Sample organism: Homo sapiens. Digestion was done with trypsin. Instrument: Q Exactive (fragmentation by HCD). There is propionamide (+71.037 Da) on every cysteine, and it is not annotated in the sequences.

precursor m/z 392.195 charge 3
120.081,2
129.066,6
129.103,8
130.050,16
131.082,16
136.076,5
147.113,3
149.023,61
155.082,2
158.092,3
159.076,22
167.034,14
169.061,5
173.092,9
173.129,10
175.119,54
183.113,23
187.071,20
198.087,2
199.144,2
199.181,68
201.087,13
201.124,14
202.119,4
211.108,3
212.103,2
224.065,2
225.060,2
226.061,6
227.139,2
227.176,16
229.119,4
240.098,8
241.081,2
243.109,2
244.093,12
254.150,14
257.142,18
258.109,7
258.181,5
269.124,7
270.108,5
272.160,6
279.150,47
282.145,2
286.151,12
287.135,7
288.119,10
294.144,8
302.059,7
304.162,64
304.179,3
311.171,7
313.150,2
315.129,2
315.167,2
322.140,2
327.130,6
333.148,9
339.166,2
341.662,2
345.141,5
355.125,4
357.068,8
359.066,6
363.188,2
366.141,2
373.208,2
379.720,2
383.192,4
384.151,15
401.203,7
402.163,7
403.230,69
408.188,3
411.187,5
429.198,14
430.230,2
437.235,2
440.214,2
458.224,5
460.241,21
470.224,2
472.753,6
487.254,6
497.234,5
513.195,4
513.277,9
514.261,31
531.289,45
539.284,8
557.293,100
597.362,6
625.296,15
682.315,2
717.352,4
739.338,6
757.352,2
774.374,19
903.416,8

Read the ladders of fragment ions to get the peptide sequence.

The precursor appears at m/z 392.195 with charge 3+; its neutral mass is 1173.563 Da.

y ladder (C-terminus first), start = water + proton (19.018):
y1 175.119: +156.101 = R
y2 304.162: +129.043 = E
y3 403.230: +99.068 = V
y4 531.289: +128.059 = Q
y ion 717.352: +186.063 = perhaps W, or A + D, or E + G (order unknown)
y ion 774.374: +57.022 = G
y ion 903.416: +129.042 = E
Gap between the last y ion and the whole peptide (MH+): 271.15 = a gap that this step does not resolve

The b series goes from the N-terminus, and its starting value is a proton (1.007):
b2 201.124: +200.117 = perhaps L/I + S, or T + V (order unknown)
b3 272.160: +71.036 = A
b4 401.203: +129.043 = E
b5 458.224: +57.021 = G

Partial sequence: [200.117]AEG[186.063]QVER.

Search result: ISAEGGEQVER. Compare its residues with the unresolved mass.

200.117 = IS (calculated 200.116)
186.063 = GE (calculated 186.064)
Peptide mass: 1173.563 Da (calculated).

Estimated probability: 99%
Matched peaks: 158.092 y(1)-NH3; 173.129 a(2); 175.119 y(1); 183.113 b(2)-H2O; 201.124 b(2); 202.119 y(3)^2; 240.098 int. AEG-H2O; 244.093 int. EGG; 254.150 b(3)-H2O; 257.142 y(4)-H2O^2; 258.109 int. AEG; 270.108 int. SAE-H2O; 272.160 b(3); 286.151 y(2)-H2O; 287.135 y(2)-NH3; 288.119 int. SAE; 304.162 y(2); 315.129 int. GEQ; 345.141 int. SAEG; 373.208 a(4); 383.192 b(4)-H2O; 401.203 b(4); 403.230 y(3); 430.230 a(5); 440.214 b(5)-H2O; 458.224 b(5); 497.234 b(6)-H2O; 513.277 y(4)-H2O; 514.261 y(4)-NH3; 531.289 y(4); 717.352 y(6); 757.352 y(7)-NH3; 774.374 y(7); 903.416 y(8)